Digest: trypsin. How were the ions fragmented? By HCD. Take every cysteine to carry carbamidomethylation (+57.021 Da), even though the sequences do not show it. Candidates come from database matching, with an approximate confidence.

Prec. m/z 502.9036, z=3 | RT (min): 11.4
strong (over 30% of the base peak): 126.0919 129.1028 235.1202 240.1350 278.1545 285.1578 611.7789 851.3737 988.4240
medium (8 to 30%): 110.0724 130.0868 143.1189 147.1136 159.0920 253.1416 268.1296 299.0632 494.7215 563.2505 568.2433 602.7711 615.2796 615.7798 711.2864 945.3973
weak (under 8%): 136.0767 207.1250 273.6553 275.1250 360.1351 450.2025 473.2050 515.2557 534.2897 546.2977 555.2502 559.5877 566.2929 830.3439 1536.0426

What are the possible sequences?
  [Acetyl]-KNPHHSQWGDMK | fairly high, 95%

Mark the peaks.
H immonium 110.0724
y1-H2O+ 129.1028
y1-NH3+ 130.0868
a1+ 143.1189
y1+ 147.1136
W immonium 159.0920
internal-PH-CO 207.1250
internal-PH 235.1202
b2-NH3+ 268.1296
internal-HH 275.1250
y2+ 278.1545
b2+ 285.1578
y4+ 450.2025
y8++ 494.7215
y9++ 563.2505
y10-H2O++ 602.7711
y10++ 611.7789
b10++ 615.2796
b10++ iso1 615.7798
y7+ 851.3737

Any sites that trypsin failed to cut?
1 found, after K1.

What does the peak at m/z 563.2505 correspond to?
At m/z 563.2505: y9++, corresponding to the last 9 residues (HHSQWGDMK), charge 2+.

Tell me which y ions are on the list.
y1, y2, y4, y7, y8, y9 and y10.